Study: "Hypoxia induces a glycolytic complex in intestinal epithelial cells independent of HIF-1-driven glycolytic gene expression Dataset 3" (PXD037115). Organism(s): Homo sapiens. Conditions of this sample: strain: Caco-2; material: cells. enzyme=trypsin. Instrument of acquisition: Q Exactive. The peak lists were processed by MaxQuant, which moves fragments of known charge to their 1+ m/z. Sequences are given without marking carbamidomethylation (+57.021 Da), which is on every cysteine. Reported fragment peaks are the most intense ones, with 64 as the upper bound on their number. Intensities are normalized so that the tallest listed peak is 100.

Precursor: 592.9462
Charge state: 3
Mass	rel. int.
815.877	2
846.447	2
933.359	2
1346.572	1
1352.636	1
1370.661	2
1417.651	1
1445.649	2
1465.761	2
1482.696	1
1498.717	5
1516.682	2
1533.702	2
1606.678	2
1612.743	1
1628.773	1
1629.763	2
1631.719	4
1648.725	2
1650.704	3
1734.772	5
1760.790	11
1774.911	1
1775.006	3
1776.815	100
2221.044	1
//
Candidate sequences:
* FMQTFVLAPEGSVANK plus a calcium ion in place of two protons (+37.947 Da), site not determined [tentative]
* NPRAFNGSSNGHVYEK [speculative]
Precursor neutral mass: 1775.817 Da
Assignments for the first candidate:
1346.572: b12
1352.636: y13-H2O
1370.661: y13
1417.651: a13
1445.649: b13
1498.717: y14
1516.682: b14
1629.763: y15